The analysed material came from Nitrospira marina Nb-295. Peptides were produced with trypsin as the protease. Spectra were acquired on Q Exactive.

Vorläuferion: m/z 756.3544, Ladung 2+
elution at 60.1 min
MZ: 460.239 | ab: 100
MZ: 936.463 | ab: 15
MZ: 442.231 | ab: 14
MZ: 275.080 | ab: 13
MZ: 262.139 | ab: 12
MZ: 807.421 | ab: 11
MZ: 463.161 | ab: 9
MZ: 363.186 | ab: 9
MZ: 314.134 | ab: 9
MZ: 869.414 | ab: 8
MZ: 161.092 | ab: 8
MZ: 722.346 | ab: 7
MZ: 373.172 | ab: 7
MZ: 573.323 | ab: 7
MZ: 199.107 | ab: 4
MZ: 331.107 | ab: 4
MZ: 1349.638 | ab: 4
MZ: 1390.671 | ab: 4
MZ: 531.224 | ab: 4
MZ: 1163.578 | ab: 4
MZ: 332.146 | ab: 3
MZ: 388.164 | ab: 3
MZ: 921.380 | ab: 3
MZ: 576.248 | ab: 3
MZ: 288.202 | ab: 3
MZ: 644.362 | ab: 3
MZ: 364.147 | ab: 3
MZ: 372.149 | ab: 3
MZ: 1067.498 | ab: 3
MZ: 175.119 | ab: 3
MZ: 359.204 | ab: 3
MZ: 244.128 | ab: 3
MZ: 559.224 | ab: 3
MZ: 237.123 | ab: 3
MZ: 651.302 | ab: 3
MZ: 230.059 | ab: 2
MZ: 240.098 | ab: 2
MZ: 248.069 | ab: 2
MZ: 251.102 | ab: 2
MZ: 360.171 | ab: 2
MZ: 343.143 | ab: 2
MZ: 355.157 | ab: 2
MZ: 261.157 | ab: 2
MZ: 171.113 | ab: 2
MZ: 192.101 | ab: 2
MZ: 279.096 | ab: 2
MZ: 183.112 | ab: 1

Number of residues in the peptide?
It has 13 residues.

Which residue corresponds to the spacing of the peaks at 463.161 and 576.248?
That is a gap of 113.087, so it matches leucine or isoleucine (L/I) (residue mass 113.084).

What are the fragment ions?
262.139: y2 +DK | 363.186: y3 +T | 460.239: y4 +P | 573.323: y5 +I | 644.362: y6 +A | 807.421: y7 +Y | 936.463: y8 +E | 1163.578: y10 +NI | 463.161: b4 | 576.248: b5 +I | 244.128: y2-H2O | 442.231: y4-H2O | 331.107: b3-H2O | 921.380: b8-H2O | 161.092: a2 | 171.113: internal PT-CO | 199.107: internal PT | 230.059: internal SC(cam)-H2O | 248.069: internal SC(cam) | 275.080: internal C(cam)N | 314.134: internal PTD | 364.147: internal EYA | 388.164: internal C(cam)NI

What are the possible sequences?
TSC(cam)NIEYAIPTDK - 0.99

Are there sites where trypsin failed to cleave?
Missed sites: 0.

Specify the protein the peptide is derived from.
2-oxoacid:ferredoxin oxidoreductase, beta subunit (forB, A0A0K2G8D4, Nitrospira moscoviensis), residues 237 to 249 (shared; other genes: 3).

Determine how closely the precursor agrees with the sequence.
The mass error is -2.1 ppm, as the calculated m/z is 756.3560.

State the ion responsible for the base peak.
Ion: y4. m/z: 460.239. Corresponds to the last 4 residues (PTDK), charge 1+.